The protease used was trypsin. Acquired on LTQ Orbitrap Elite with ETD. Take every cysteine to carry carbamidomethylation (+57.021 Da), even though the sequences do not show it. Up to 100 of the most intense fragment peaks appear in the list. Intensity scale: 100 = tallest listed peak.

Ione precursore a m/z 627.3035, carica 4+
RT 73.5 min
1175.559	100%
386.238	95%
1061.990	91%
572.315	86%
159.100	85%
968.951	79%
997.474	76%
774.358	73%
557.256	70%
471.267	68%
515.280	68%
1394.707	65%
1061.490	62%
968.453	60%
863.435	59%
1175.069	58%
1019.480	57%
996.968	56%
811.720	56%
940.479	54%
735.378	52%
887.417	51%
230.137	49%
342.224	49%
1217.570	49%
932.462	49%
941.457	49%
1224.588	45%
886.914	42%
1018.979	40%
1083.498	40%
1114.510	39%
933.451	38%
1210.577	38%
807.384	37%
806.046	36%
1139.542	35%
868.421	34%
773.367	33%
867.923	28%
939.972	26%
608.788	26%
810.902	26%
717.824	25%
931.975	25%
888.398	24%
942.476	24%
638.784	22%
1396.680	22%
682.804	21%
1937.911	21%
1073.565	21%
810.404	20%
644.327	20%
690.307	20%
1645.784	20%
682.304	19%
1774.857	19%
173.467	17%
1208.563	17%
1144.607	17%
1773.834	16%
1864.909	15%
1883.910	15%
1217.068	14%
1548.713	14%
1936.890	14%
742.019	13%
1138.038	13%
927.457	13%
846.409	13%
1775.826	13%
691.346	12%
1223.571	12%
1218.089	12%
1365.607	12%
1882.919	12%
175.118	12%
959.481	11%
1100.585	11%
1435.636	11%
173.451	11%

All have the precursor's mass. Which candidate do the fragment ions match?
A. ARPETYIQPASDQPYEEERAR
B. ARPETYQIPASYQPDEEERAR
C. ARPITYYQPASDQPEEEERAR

B. Matches (c and z ions) = 25 for A, 29 for B and 14 for C.

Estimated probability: 99%
Fragment matches: 175.118 is y1+, 159.100 is z1+, 230.137 is z2+, 386.238 is z3+, 515.280 is z4+, 644.327 is z5+, 773.367 is z6+, 888.398 is z7+, 557.256 is z9++, 638.784 is z10++, 682.304 is z11++, 717.824 is z12++, 886.914 is z15++, 968.453 is z16++, 1018.979 is z17++, 1083.498 is z18++, 342.224 is c3+, 471.267 is c4+, 572.315 is c5+, 735.378 is c6+, 863.435 is c7+, 1073.565 is c9+, 1144.607 is c10+, 1394.707 is c12+, 810.404 is c14++, 867.923 is c15++, 996.968 is c17++, 1061.490 is c18++, 1139.542 is c19++, 1175.069 is c20++, 1114.510 is z9+H+, 1435.636 is z12+H+, 1645.784 is z14+H+, 1773.834 is z15+H+, 682.804 is z11++ isotope, 810.902 is c14++ isotope, 868.421 is c15++ isotope, 887.417 is z15++ isotope, 968.951 is z16++ isotope, 997.474 is c17++ isotope, 1019.480 is z17++ isotope, 1061.990 is c18++ isotope